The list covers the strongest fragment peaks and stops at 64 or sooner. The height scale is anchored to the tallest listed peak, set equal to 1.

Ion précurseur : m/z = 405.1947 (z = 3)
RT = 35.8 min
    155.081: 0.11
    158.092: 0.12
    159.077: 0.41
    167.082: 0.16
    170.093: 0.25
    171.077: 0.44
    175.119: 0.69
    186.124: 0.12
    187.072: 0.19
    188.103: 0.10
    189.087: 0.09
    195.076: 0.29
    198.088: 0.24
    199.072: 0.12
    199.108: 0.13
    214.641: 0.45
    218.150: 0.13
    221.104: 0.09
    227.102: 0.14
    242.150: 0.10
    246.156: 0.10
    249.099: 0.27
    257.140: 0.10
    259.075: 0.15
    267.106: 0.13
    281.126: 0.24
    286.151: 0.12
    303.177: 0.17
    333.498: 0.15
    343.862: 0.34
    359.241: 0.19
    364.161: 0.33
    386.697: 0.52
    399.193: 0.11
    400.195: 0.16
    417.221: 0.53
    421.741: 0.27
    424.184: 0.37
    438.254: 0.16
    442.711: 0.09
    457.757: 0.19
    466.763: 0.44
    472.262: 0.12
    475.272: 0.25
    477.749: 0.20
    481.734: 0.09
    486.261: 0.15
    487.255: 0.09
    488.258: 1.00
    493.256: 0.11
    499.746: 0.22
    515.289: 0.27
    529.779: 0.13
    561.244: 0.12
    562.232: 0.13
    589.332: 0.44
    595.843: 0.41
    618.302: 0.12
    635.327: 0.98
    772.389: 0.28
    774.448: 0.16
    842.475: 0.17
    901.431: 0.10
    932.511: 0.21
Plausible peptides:
1) QSPEHFANQR, near certain
Modified residues: none
Calculated monoisotopic mass: 1212.5636 Da
Matched intensity: 47%
Backbone bonds with an ion: 8 of 9
Identified fragments: 158.092 y1-NH3; 175.119 y1; 188.103 a2; 198.088 b2-H2O; 199.072 b2-NH3; 199.108 int PE-CO; 227.102 int PE; 281.126 b5-H2O++; 286.151 y2-NH3; 303.177 y2; 333.498 y8+++; 364.161 int PEH; 386.697 y6++; 399.193 parent-H2O+++; 400.195 y3-NH3; 417.221 y3; 424.184 b4-H2O; 488.258 y4; 499.746 y8++; 561.244 b5-H2O; 562.232 b5-NH3; 618.302 y5-NH3; 635.327 y5; 772.389 y6; 901.431 y7
Likely also present: GEPGTGKTELAR, charge 3, m/z 405.88; its peaks: 187.072 b2; 246.156 y2; 359.241 y3; 589.332 y5; 774.448 y7; 932.511 y9

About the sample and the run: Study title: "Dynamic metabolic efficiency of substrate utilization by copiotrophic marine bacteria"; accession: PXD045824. Species listed for the study: Alteromonas macleodii and Ruegeria pomeroyi DSS-3. The sample: strain: DSS-3; material: cells; medium: acetate. The digestion used trypsin. Instrument = Orbitrap Fusion.